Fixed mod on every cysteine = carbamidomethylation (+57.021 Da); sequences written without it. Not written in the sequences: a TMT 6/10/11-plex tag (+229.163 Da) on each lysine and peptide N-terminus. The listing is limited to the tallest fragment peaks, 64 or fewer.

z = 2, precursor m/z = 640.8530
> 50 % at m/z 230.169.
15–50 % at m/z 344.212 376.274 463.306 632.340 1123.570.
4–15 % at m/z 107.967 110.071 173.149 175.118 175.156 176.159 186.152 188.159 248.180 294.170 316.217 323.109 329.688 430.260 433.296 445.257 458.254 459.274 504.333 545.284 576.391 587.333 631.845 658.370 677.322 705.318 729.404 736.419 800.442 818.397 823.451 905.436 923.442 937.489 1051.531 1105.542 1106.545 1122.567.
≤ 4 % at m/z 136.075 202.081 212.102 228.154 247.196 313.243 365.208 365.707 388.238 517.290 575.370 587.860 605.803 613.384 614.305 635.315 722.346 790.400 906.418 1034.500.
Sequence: NNSCLSK (firm, 99%)
Modifications: only the fixed ones
Protein: Inhibitor of nuclear factor kappa-B kinase subunit beta (Ikbkb, O88351)
Protein's organism: Mus musculus
Observed mass: 1279.691 Da
Residues the ladder does not order: none
Ion assignments: 230.169 = cleaved tag, 632.340 = parent-NH3++, 376.274 = y1, 344.212 = b1, 463.306 = y2, 705.318 = b4, 677.322 = a4, 576.391 = y3, 458.254 = b2, 545.284 = b3, 937.489 = y6, 818.397 = b5, 316.217 = a1, 823.451 = y5, 430.260 = a2, 631.845 = parent-H2O++, 905.436 = b6, 736.419 = y4, 790.400 = a5, 517.290 = a3

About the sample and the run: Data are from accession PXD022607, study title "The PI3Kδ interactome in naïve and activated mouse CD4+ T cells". This sample is of Mus musculus origin. The sample: material: CD4+ T cell blasts; extract: streptavidin affinity purification; mixed: p110δ-AviTag vs control pull-down, unstimulated vs TCR-stimulated. The proteins were cleaved with trypsin. Instrument: Q Exactive Plus; fragmentation: HCD.